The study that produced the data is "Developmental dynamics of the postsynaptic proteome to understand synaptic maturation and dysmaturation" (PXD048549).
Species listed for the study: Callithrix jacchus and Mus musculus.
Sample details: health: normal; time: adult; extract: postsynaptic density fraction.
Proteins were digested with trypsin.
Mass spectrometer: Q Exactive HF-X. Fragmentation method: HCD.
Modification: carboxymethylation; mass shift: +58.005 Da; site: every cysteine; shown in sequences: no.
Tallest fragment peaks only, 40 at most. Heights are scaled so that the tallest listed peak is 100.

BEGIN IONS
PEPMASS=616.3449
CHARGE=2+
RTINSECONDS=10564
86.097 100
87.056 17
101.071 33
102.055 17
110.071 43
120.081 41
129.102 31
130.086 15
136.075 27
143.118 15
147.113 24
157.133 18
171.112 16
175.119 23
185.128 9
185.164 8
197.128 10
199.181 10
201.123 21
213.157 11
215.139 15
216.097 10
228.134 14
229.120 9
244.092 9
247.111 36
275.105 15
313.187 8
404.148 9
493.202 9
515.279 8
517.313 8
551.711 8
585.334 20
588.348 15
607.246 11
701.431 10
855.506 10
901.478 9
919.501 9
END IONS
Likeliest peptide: ALQAM[Oxidation]LATQLR 0.99
Molecular formula: C52H94N16O16S
Calculated mass: 1230.6754 Da
Cleavages seen: 6 of 10
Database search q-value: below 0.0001
From protein: Glypican-1 (GPC1, A0A8I3WBP0)
Position in protein: 95-105
Species: Callithrix jacchus
Measured neutral mass: 1230.675 Da
Order not shown by the fragments: A1-L2, A4-M5, T8-L10
Matched peaks:
86.097,immonium L/I
101.071,immonium Q
175.119,y1
157.133,a2
588.348,y5
855.506,y8-CH4SO
701.431,y6
919.501,y8
185.128,b2
517.313,y4
515.279,y9-H2O²⁺
313.187,b3